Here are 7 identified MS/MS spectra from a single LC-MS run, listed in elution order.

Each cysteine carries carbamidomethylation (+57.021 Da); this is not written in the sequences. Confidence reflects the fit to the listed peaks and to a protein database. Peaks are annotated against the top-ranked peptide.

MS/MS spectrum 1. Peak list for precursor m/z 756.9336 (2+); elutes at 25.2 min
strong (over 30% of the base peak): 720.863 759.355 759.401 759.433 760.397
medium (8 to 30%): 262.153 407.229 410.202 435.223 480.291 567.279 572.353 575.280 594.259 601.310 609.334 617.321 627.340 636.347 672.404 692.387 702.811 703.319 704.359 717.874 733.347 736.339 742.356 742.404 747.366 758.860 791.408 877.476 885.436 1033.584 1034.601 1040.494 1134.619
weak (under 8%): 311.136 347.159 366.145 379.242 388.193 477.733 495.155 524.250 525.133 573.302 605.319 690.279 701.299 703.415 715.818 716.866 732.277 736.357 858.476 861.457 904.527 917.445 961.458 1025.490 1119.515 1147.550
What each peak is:
- 636.347: y11++
- 1134.619: y10+
- 609.334: b5+
- 1033.584: y9+
- 627.340: y11-H2O++
- 692.387: y6+
- 480.291: b4+
- 904.527: y8+
- 379.242: b3+
First choice: LKHTELVTELTTK - high
Modifications: none
Formula: C67H117N17O22
Intensity explained: 11%
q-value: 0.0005
Residues whose order the peaks leave open: L1-K2, L6-V7, T8-K13

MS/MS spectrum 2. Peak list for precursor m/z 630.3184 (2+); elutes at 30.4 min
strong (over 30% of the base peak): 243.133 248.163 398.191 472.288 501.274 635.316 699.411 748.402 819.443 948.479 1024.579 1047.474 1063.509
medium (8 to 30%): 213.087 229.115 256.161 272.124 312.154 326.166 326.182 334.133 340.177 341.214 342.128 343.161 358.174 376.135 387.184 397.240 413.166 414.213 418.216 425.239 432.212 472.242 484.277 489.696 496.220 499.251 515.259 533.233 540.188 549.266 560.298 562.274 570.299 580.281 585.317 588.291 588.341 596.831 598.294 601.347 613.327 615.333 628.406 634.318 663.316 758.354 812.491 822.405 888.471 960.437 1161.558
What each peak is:
- 635.316: y6+
- 1063.509: y10+
- 819.443: y8+
- 948.479: y9+
- 248.163: y2+
- 748.402: y7+
- 312.154: b3+
First choice: VPDEALGCGLTK - high
Modifications: only the fixed ones
Formula: C53H90N14O19S
Intensity explained: 14%
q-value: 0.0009
Residues whose order the peaks leave open: V1-P2, G7-L10, T11-K12

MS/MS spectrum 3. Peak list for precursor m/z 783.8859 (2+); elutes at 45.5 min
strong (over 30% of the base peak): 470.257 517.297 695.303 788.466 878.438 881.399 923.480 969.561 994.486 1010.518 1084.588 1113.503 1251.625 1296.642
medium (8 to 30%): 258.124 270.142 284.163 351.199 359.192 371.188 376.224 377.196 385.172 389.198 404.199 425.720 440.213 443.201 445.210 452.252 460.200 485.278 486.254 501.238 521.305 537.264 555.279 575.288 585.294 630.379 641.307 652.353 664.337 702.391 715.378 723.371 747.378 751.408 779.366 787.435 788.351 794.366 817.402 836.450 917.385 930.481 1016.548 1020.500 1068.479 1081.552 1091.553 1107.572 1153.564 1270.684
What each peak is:
- 695.303: y6+
- 881.399: y8+
- 994.486: y9+
- 1251.625: y12+
- 794.366: y7+
- 930.481: y9-CH4SO+
- 555.279: b6-H2O+
- 817.402: y8-CH4SO+
- 1107.572: y10+
- 359.192: y3-H2O+
- 377.196: y3+
- 460.200: b5+
First choice: SDLGSILSVGM(+15.99)NETK - very high
Modifications: oxidation on M11
Formula: C64H111N17O26S
Intensity explained: 25%
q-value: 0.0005
Residues whose order the peaks leave open: S1-L3, G4-S5, G10-N12, E13-K15

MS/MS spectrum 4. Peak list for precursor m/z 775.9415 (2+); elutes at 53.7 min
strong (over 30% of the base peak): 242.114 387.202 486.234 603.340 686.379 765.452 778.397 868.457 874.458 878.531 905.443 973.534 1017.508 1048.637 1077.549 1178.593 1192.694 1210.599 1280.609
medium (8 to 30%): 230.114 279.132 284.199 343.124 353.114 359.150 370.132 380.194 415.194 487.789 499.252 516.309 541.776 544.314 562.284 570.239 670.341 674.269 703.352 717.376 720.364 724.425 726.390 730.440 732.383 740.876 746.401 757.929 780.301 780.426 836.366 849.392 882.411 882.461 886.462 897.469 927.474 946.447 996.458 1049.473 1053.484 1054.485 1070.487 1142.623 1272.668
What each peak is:
- 1192.694: y11+
- 878.531: y7+
- 1178.593: b12+
- 1048.637: y9+
- 765.452: y6+
- 516.309: y9-NH3++
First choice: VGTTGSGLLTQYLLK - high
Modifications: none
Formula: C70H119N17O22
Intensity explained: 17%
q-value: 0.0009
Residues whose order the peaks leave open: V1-T4, G5-S6, G7-L8, T10-Y12, L13-K15

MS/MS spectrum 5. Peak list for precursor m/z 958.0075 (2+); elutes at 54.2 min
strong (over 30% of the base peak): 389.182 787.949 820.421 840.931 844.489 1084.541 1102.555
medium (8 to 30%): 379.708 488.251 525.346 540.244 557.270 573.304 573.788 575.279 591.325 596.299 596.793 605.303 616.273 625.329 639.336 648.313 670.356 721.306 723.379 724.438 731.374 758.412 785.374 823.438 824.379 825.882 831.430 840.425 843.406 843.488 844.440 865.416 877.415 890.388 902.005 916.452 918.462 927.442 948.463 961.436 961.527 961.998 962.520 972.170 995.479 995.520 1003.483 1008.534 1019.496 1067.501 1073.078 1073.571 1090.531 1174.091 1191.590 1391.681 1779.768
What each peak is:
- 1191.590: y12+
- 1019.496: y10+
- 724.438: b8+
- 877.415: y8+
- 596.299: y12++
- 1090.531: y11+
- 948.463: y9+
- 525.346: b5+
First choice: GIIQLGAATAAALDESQSAK - high
Modifications: none
Formula: C81H139N23O30
Intensity explained: 12%
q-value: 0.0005
Protein: Sec1 family domain-containing protein MIP3 (MIP3, F4IP69)
Species: Arabidopsis thaliana
Residues whose order the peaks leave open: G1-L5, G6-A8, L13-K20

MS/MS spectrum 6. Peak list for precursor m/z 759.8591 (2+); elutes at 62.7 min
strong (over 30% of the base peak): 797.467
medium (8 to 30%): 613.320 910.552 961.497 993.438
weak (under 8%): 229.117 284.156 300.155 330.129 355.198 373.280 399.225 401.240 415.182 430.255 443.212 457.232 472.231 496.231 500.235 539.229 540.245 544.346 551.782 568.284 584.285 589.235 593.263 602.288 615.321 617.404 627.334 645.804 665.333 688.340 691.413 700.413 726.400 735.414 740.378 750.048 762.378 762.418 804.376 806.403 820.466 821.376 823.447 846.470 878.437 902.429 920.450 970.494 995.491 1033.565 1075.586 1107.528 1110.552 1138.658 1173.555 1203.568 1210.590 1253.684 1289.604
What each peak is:
- 993.438: y8+
- 602.288: y10++
- 1203.568: y10+
- 229.117: b2+
- 645.804: y11++
First choice: DLSPLWDLDMEGK - high
Modifications: none
Formula: C67H103N15O23S
Intensity explained: 7%
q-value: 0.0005
Residues whose order the peaks leave open: D1-L2, P4-L5, W6-K13

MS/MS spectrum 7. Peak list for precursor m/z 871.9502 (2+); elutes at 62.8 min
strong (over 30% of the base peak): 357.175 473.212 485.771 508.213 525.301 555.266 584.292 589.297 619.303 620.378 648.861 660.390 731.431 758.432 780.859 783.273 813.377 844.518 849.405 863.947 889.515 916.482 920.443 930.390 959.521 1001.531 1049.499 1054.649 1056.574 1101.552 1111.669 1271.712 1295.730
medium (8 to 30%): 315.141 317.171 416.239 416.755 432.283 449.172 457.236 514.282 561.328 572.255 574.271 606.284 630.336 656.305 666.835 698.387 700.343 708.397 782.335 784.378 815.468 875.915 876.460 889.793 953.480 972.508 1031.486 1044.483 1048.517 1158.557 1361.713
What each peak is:
- 1111.669: y11+
- 1054.649: y10+
- 660.390: y6+
- 731.431: y7+
- 844.518: y8+
- 1271.712: y12+
- 561.328: y5+
- 432.283: y4+
First choice: DLGGECGPILAVETALK - very high
Modifications: only the fixed ones
Formula: C75H127N19O26S
Intensity explained: 17%
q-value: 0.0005
Residues whose order the peaks leave open: D1-E5, P8-I9, T14-K17

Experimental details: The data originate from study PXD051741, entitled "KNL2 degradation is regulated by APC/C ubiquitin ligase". Sample organism: Arabidopsis thaliana. The study asks how the kinetochore protein KNL2 is degraded in Arabidopsis and tests the role of the APC/C ubiquitin ligase. Tagged KNL2 was affinity-purified from Arabidopsis suspension cells, and the co-purified proteins were identified by gel-based LC-MS/MS to find interaction partners, including ubiquitin-pathway proteins. Sample conditions: extract: IgG bead affinity purification, in-gel tryptic digest. The digest was prepared with trypsin. The spectra were recorded on maXis.